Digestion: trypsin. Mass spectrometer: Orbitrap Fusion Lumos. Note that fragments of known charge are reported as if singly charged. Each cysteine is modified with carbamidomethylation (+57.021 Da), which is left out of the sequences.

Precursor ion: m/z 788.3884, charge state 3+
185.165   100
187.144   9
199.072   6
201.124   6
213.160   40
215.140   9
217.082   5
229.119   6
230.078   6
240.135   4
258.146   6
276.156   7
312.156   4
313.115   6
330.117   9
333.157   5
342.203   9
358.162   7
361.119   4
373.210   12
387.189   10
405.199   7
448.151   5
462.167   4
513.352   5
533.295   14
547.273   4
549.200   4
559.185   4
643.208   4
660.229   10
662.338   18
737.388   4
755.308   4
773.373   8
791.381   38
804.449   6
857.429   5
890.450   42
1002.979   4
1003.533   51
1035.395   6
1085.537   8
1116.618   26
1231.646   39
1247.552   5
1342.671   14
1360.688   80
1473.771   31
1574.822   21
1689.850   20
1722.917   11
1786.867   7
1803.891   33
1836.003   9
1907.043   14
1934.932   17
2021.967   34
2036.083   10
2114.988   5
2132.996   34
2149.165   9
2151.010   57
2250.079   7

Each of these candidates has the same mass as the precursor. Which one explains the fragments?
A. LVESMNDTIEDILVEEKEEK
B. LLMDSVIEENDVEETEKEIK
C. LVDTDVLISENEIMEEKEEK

LVESMNDTIEDILVEEKEEK, listed as A. In terms of matched b and y ions, the counts are 22 for A, 2 for B and 9 for C.

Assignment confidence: 0.99
Ions assigned: 185.165 -> a2, 187.144 -> int(TI-CO), 199.072 -> int(ES-H2O), 201.124 -> int(VE-CO), 213.160 -> b2, 215.140 -> int(TI), 217.082 -> int(ES), 229.119 -> int(VE), 230.078 -> int(ND), 258.146 -> y2-H2O, 276.156 -> y2, 342.203 -> b3, 358.162 -> int(IED), 361.119 -> int(MND), 387.189 -> y3-H2O, 405.199 -> y3, 448.151 -> int(SMND), 462.167 -> int(ESMN), 533.295 -> y4, 662.338 -> y5, 737.388 -> y12(2+), 773.373 -> y6-H2O, 791.381 -> y6, 890.450 -> y7, 1002.979 -> y17-NH3(2+), 1003.533 -> y8, 1116.618 -> y9, 1231.646 -> y10, 1247.552 -> b11, 1342.671 -> y11-H2O, 1360.688 -> y11, 1473.771 -> y12, 1574.822 -> y13, 1689.850 -> y14, 1786.867 -> y15-NH3, 1803.891 -> y15, 1934.932 -> y16, 2021.967 -> y17, 2132.996 -> y18-H2O, 2151.010 -> y18, 2250.079 -> y19